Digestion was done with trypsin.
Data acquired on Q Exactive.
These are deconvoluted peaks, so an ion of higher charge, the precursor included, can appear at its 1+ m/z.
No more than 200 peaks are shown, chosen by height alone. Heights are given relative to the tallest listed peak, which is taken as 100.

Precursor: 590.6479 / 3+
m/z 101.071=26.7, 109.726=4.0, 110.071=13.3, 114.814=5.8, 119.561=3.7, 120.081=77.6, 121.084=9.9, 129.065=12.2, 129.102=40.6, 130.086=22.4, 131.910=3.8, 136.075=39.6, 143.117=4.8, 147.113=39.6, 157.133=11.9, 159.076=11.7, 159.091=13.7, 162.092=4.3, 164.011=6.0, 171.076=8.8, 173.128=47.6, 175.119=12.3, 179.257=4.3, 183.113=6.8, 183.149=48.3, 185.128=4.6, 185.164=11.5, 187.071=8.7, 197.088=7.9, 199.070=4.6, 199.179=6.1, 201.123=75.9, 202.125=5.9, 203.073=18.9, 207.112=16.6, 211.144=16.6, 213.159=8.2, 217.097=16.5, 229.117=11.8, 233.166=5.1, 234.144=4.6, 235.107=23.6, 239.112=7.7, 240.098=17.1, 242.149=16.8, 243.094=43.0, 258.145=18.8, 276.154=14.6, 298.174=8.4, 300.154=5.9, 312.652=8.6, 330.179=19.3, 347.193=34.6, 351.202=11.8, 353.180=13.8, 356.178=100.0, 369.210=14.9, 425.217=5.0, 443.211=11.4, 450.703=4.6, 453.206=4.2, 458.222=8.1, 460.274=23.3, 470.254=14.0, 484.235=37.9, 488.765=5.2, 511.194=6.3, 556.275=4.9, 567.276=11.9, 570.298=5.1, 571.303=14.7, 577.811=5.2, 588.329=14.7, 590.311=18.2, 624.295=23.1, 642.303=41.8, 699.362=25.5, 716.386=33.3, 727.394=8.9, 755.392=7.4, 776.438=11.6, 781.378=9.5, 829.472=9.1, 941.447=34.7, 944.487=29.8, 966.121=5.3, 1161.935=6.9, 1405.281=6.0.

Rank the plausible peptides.
1. PISADTGLADIQQIAEK 0.99

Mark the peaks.
101.07 = imm. Q, 129.10 = y1-H2O, 130.09 = y1-NH3, 147.11 = y1, 183.15 = a2, 211.14 = b2, 242.15 = GLA internal, 258.15 = y2-H2O, 276.15 = y2, 298.17 = b3, 300.15 = LAD internal, 347.19 = y3, 351.20 = b4-H2O, 369.21 = b4, 460.27 = y4, 484.24 = b5, 567.28 = b6-H2O, 571.30 = y5-NH3, 588.33 = y5, 624.30 = b7-H2O, 642.30 = b7, 699.36 = y6-NH3, 716.39 = y6, 727.39 = a8, 755.39 = b8, 829.47 = y7, 941.45 = b10, 944.49 = y8

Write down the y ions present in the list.
y1, y2, y3, y4, y5, y6, y7 and y8.